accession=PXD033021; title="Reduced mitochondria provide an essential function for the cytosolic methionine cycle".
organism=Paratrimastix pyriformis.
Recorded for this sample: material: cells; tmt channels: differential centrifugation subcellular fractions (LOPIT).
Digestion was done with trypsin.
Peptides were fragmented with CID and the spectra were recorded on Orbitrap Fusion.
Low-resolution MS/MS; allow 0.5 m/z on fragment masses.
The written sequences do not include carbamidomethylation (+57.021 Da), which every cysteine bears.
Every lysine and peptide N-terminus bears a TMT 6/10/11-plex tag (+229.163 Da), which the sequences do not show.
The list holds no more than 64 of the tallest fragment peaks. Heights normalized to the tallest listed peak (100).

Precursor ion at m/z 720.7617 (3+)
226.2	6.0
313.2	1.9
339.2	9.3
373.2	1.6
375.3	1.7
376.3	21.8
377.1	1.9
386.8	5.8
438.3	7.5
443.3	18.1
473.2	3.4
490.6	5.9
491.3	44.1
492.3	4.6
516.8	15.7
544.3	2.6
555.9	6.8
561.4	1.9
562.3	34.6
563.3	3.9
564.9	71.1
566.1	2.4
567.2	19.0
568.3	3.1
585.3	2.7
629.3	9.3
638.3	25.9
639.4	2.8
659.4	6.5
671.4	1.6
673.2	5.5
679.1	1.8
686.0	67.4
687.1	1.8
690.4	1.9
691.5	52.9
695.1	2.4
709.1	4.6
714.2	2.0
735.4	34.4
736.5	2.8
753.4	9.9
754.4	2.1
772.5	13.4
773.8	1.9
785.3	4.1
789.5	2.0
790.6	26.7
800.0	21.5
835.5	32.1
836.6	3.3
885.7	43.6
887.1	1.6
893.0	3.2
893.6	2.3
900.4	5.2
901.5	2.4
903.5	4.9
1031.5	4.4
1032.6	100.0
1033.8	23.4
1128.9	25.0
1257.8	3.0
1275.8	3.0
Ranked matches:
1) SLTQLLFPQLVEADK (prob. 0.99)
PTMs: only the fixed ones
Molecular formula: C94[13C]8H168N20[15N]2O28
Monoisotopic mass: 2159.2608 Da
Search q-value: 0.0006
Protein match: Pyruvate, phosphate dikinase (PPDK, A0SNX6)
Protein's organism: Paratrimastix pyriformis
Cleavage: one end was not made by the enzyme
Ion assignments: 376.3 is y1, 377.1 is y1 isotope, 443.3 is b6²⁺ or y6-H2O²⁺, 473.2 is y2-H2O, 491.3 is y2, 492.3 is y2 isotope, 516.8 is b7²⁺ or y7²⁺, 544.3 is y3-H2O, 555.9 is y8-H2O²⁺, 562.3 is y3, 563.3 is y3 isotope, 564.9 is y8²⁺, 629.3 is b9²⁺ or y9-H2O²⁺, 638.3 is y9²⁺, 659.4 is b4, 686.0 is b10²⁺, 691.5 is y4, 695.1 is y10²⁺, 735.4 is b11²⁺, 772.5 is b5, 790.6 is y5, 800.0 is b12²⁺, 835.5 is b13²⁺, 885.7 is b6, 893.0 is b14²⁺, 903.5 is y6, 1031.5 is y7, 1032.6 is b7, 1033.8 is b7 isotope, 1257.8 is b9, 1275.8 is y9